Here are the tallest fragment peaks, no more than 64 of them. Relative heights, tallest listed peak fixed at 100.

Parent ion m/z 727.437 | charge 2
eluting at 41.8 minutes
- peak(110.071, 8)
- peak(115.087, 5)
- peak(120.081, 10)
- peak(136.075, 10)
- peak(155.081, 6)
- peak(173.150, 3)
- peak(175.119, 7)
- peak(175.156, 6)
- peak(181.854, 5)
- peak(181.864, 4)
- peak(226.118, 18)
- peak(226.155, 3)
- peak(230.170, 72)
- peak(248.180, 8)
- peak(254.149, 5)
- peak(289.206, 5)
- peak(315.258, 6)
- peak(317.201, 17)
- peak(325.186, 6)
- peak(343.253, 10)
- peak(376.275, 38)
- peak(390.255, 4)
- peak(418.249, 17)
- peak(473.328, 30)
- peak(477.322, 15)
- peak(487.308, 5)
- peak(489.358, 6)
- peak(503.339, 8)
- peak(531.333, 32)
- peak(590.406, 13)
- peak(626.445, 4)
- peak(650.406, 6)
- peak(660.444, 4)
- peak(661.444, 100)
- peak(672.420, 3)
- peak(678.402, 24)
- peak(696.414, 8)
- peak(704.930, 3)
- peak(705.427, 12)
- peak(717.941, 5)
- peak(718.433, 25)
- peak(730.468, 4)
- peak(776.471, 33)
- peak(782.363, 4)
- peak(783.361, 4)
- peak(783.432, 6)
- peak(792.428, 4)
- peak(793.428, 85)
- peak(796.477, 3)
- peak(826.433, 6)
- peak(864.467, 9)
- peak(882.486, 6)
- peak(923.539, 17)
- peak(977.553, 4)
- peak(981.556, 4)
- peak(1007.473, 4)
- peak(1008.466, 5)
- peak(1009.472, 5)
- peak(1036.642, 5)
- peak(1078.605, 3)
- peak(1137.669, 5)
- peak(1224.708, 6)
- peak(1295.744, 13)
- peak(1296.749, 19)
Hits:
#1 [TMT6plex]-STLFN[Deamidated]ALTK[TMT6plex] [confident]
PTMs: a TMT 6/10/11-plex tag on the N-terminus, deamidation on N5 and a TMT 6/10/11-plex tag on K9 | Intensity explained: 65% | Source protein: Ribosome-binding ATPase YchF (ychF, A0A6P1ZN81) | Location: 16-24 | Organism: Oceanidesulfovibrio marinus | Neutral mass: 1452.859 Da | Order not fixed by the main ion series: none
Peak labels:
- 120.081: imm(F)
- 230.170: intact tag
- 289.206: a1
- 317.201: b1
- 376.275: y1
- 390.255: a2
- 418.249: b2
- 477.322: y2
- 503.339: a3
- 531.333: b3
- 590.406: y3
- 650.406: a4
- 661.444: y4
- 678.402: b4
- 718.433: precursor-H2O 2+
- 776.471: y5
- 793.428: b5
- 864.467: b6
- 923.539: y6
- 977.553: b7
- 1078.605: b8
- 1137.669: y8

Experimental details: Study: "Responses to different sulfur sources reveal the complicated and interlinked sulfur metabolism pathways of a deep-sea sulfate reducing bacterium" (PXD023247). Material from Oceanidesulfovibrio marinus was analysed. Conditions of this sample: run type: fraction series; strain: CS1; material: cells. Enzyme: trypsin. The instrument was Q Exactive Plus, and the fragmentation method was HCD.